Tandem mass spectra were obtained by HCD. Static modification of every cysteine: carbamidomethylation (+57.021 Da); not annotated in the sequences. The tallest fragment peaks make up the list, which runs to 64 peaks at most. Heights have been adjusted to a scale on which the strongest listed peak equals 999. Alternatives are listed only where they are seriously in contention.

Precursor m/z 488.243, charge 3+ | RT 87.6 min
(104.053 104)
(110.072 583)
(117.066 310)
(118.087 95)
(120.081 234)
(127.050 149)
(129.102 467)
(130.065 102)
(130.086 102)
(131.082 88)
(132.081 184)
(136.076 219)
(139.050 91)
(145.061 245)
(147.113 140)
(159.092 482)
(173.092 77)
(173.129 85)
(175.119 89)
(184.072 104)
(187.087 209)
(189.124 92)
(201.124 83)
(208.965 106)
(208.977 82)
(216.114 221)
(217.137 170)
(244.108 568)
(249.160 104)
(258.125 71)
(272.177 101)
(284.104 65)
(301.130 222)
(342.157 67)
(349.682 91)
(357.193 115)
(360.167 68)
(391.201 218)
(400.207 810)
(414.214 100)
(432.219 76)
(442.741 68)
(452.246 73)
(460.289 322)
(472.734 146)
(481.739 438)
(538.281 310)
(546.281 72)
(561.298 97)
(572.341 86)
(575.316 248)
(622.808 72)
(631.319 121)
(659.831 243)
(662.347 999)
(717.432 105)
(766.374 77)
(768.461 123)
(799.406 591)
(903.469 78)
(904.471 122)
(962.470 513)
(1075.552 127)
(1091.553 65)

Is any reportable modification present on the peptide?
No modification to report.

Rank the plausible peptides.
- GSGWLYHSDAIRT [firm]

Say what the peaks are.
y6 at 662.347, y7^2+ at 400.207, y7 at 799.406, immonium H at 110.072, internal GW at 244.108, y8 at 962.470, immonium W at 159.092, y8^2+ at 481.739, y4 at 460.289, y9^2+ at 538.281, a2 at 117.066, y5 at 575.316, b2 at 145.061, y11^2+ at 659.831, internal YH at 301.130, internal GW-CO at 216.114, immonium Y at 136.076, y7-H2O^2+ at 391.201, b2-H2O at 127.050, y8-H2O^2+ at 472.734, y9 at 1075.552, y10^2+ at 631.319, internal GWL at 357.193, b3-H2O at 184.072, internal LYH at 414.214, y10-NH3^2+ at 622.808

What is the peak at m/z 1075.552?
Peak at m/z 1075.552, assigned y9: the last 9 residues (LYHSDAIRT), charge 1+.

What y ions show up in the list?
y4, y5, y6, y7, y8, y9, y10 and y11.

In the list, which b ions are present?
b2.

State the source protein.
Plakophilin-1 (PKP1, Q13835), residues 539 to 551.